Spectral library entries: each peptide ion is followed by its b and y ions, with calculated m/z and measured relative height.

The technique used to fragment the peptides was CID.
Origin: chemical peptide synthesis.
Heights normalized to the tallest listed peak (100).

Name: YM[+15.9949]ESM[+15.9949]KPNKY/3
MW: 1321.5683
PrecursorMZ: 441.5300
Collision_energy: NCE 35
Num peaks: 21
182.081 7 y1
261.140 4 y4 2+
310.176 2 y2
311.106 14 b2
325.187 3 y5 2+
398.705 17 y6 2+
401.659 4 b6 2+
424.219 4 y3
506.742 65 y8 2+
507.207 37 b8 2+
521.272 22 y4
527.181 2 b4
571.254 19 b9 2+
580.260 100 y9 2+
649.367 2 y5
674.216 3 b5
796.402 1 y6
802.311 1 b6
883.434 1 y7
1012.477 1 y8
1013.407 1 b8

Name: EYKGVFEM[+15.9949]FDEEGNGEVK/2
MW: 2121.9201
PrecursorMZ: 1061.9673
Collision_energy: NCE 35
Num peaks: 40
375.224 1 y3
421.208 3 b3
432.245 7 y4
478.230 9 b4
546.288 7 y5
562.249 2 y10 2+
574.260 2 b9 2+
577.298 16 b5
603.310 33 y6
696.295 3 b11 2+
700.288 6 y12 2+
724.366 13 b6
732.352 19 y7
789.327 5 b13 2+
823.356 3 y14 2+
846.348 2 b14 2+
853.409 13 b7
861.395 67 y8
874.859 9 b15 2+
915.914 74 y16 2+
939.380 9 b16 2+
976.422 34 y9
988.915 19 b17 2+
997.446 100 y17 2+
1000.444 20 b8
1123.490 33 y10
1147.513 7 b9
1262.540 35 b10
1270.526 38 y11
1391.582 19 b11
1399.568 32 y12
1520.625 18 b12
1546.637 82 y13
1577.646 2 b13
1645.705 13 y14
1691.689 6 b14
1702.726 50 y15
1748.711 3 b15
1877.753 15 b16
1976.822 6 b17

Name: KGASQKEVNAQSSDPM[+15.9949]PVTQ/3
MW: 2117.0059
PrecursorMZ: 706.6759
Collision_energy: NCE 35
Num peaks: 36
248.124 89 y2
257.161 1 b3
344.193 2 b4
347.193 1 y3
365.198 1 b7 2+
414.732 10 b8 2+
444.245 89 y4
472.251 13 b5
507.272 6 b10 2+
571.302 20 b11 2+
591.281 16 y5
600.346 3 b6
658.334 100 b13 2+
688.333 38 y6
715.847 87 b14 2+
729.389 3 b7
764.374 3 b15 2+
803.360 9 y7
823.888 2 y15 2+
828.457 9 b8
886.418 3 b17 2+
890.392 5 y8
931.433 1 y17 2+
942.500 2 b9
966.952 1 y18 2+
977.424 47 y9
995.463 5 y19 2+
1013.537 1 b10
1105.483 2 y10
1141.596 1 b11
1176.520 2 y11
1228.628 2 b12
1290.563 1 y12
1315.660 1 b13
1389.631 1 y13
1430.687 5 b14

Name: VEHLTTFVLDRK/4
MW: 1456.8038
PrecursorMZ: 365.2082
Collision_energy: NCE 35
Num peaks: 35
140.085 1 y3 3+
147.113 1 y1
152.111 40 y2 2+
177.780 1 y4 3+
209.624 1 y3 2+
229.118 6 b2
240.134 1 b4 2+
259.825 2 y6 3+
266.166 10 y4 2+
290.658 8 b5 2+
293.508 1 y7 3+
303.214 6 y2
315.700 7 y5 2+
366.177 1 b3
389.235 12 y6 2+
410.572 21 y10 3+
414.716 10 b7 2+
418.241 22 y3
439.758 37 y7 2+
453.586 100 y11 3+
464.250 8 b8 2+
479.261 1 b4
490.282 46 y8 2+
520.792 1 b9 2+
531.325 28 y4
546.824 16 y9 2+
578.306 6 b10 2+
580.309 3 b5
630.393 6 y5
681.357 3 b6
777.462 1 y6
828.425 6 b7
878.509 1 y7
927.493 3 b8
1040.578 1 b9

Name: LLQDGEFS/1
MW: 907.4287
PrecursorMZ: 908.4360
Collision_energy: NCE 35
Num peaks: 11
253.118 1 y2
355.234 4 b3
382.161 1 y3
439.182 1 y4
470.261 6 b4
527.282 6 b5
554.209 32 y5
656.325 35 b6
682.268 84 y6
795.352 6 y7
803.393 100 b7

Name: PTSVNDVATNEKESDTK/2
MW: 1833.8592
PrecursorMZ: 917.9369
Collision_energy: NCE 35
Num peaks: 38
286.140 2 b3
363.187 2 y3
385.208 5 b4
450.219 18 y4
499.251 20 b5
526.249 2 y9 2+
579.262 30 y5
611.302 5 y11 2+
614.278 46 b6
628.810 6 b12 2+
668.815 3 y12 2+
693.331 5 b13 2+
707.357 24 y6
713.346 15 b7
725.836 11 y13 2+
775.371 17 y14 2+
784.384 13 b8
794.360 33 b15 2+
818.887 56 y15 2+
836.400 25 y7
844.884 16 b16 2+
885.431 21 b9
950.443 28 y8
999.474 5 b10
1051.490 59 y9
1122.527 100 y10
1128.517 13 b11
1221.596 55 y11
1256.612 21 b12
1336.623 26 y12
1385.654 16 b13
1450.666 31 y13
1472.686 5 b14
1549.734 4 y14
1587.713 49 b15
1636.766 2 y15
1688.761 5 b16
1737.814 1 y16

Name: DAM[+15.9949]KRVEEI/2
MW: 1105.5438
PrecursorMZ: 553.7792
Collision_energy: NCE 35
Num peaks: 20
187.071 3 b2
261.145 3 y2
323.182 1 y5 2+
334.107 5 b3
359.189 2 b6 2+
387.229 2 y6 2+
390.187 1 y3
423.711 13 b7 2+
460.747 26 y7 2+
462.202 2 b4
488.232 39 b8 2+
489.255 15 y4
496.266 100 y8 2+
618.303 5 b5
645.357 17 y5
717.371 8 b6
773.452 13 y6
846.414 16 b7
920.487 3 y7
975.456 3 b8

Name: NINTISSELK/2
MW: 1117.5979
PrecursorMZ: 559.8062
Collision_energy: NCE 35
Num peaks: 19
228.134 19 b2
260.197 5 y2
282.155 4 y5 2+
342.177 3 b3
389.221 4 y7 2+
389.239 4 y3
443.225 8 b4
446.243 12 y8 2+
476.271 20 y4
502.785 9 y9 2+
563.304 1 y5
643.341 8 b6
676.388 14 y6
730.373 5 b7
777.435 13 y7
859.416 2 b8
891.478 100 y8
972.500 3 b9
1004.562 1 y9

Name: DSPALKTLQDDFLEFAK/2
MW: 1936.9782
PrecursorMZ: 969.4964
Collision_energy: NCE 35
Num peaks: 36
300.119 2 b3
365.218 7 y3
371.156 10 b4
484.240 18 b5
492.737 1 y8 2+
494.261 12 y4
535.280 7 b10 2+
607.345 4 y5
612.335 18 b6
613.309 13 y10 2+
666.328 8 b12 2+
713.383 15 b7
727.880 14 y12 2+
754.413 20 y6
784.422 30 y13 2+
787.391 12 b14 2+
826.467 60 b8
868.467 52 y15 2+
869.440 26 y7
896.444 18 b16 2+
911.983 100 y16 2+
954.525 25 b9
984.467 15 y8
1069.552 16 b10
1112.526 18 y9
1184.579 20 b11
1225.610 22 y10
1326.658 54 y11
1331.648 9 b12
1444.732 16 b13
1454.753 20 y12
1567.837 3 y13
1573.774 7 b14
1638.874 1 y14
1720.843 3 b15
1791.880 7 b16

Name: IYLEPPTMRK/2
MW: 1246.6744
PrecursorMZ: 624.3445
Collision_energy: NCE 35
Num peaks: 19
277.155 8 b2
303.214 1 y2
365.207 5 y6 2+
390.239 6 b3
434.254 2 y3
486.271 6 y8 2+
519.281 16 b4
535.302 4 y4
551.292 9 b9 2+
616.334 100 b5
632.355 4 y5
713.387 2 b6
729.408 25 y6
814.435 5 b7
858.450 8 y7
945.475 1 b8
971.534 5 y8
1101.576 6 b9
1134.598 1 y9

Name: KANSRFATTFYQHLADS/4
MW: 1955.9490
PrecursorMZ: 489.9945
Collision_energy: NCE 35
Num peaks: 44
186.443 3 b5 3+
200.139 2 b2
201.111 3 b4 2+
221.077 22 y2
235.466 2 b6 3+
259.145 1 b7 3+
271.632 2 y5 2+
279.161 1 b5 2+
292.114 5 y3
314.182 1 b3
326.510 6 b9 3+
335.661 3 y6 2+
375.533 16 b10 3+
388.214 5 b7 2+
401.214 2 b4
405.198 9 y4
417.193 20 y7 2+
429.888 29 b11 3+
438.738 24 b8 2+
472.574 61 b12 3+
489.262 1 b9 2+
518.260 43 b13 3+
519.588 7 y13 3+
541.251 8 y9 2+
542.257 9 y5
555.955 69 b14 3+
562.796 100 b10 2+
586.613 43 y15 3+
610.292 7 y16 3+
627.293 20 y11 2+
644.328 23 b11 2+
670.315 15 y6
704.384 1 b6
708.357 12 b12 2+
775.421 2 b7
776.886 6 b13 2+
833.379 11 y7
833.428 11 b14 2+
868.947 1 b15 2+
876.469 3 b8
879.416 1 y15 2+
926.460 1 b16 2+
977.516 1 b9
980.447 1 y8

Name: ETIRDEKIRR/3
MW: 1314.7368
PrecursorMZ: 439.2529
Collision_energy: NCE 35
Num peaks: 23
166.114 1 y2 2+
175.119 13 y1
222.656 2 y3 2+
231.098 1 b2
286.703 36 y4 2+
308.158 1 b5 2+
331.220 2 y2
351.224 100 y5 2+
408.738 7 y6 2+
444.304 2 y3
486.789 4 y7 2+
493.269 1 b8 2+
500.283 2 b4
543.331 5 y8 2+
571.320 16 b9 2+
593.854 1 y9 2+
615.310 48 b5
701.442 1 y5
744.352 9 b6
816.469 1 y6
872.447 1 b7
972.570 1 y7
985.531 1 b8

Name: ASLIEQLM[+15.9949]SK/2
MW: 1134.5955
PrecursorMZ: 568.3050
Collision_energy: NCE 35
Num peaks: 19
234.145 9 y2
272.160 16 b3
376.186 1 y6 2+
381.180 28 y3
385.245 24 b4
432.728 5 y7 2+
489.270 45 y8 2+
494.264 21 y4
514.287 13 b5
532.786 5 y9 2+
622.323 28 y5
642.346 11 b6
751.365 100 y6
755.430 18 b7
864.450 44 y7
902.465 15 b8
977.534 7 y8
989.497 4 b9
1064.566 1 y9

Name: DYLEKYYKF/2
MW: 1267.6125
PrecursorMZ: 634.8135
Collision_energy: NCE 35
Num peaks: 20
279.098 52 b2
294.181 16 y2
325.163 1 b5 2+
392.182 19 b3
439.226 2 y6 2+
457.245 11 y3
488.227 1 b7 2+
495.768 47 y7 2+
521.224 15 b4
552.274 13 b8 2+
577.300 100 y8 2+
620.308 21 y4
649.319 4 b5
748.403 41 y5
812.383 22 b6
877.445 58 y6
975.446 65 b7
990.529 38 y7
1103.541 15 b8
1153.593 1 y8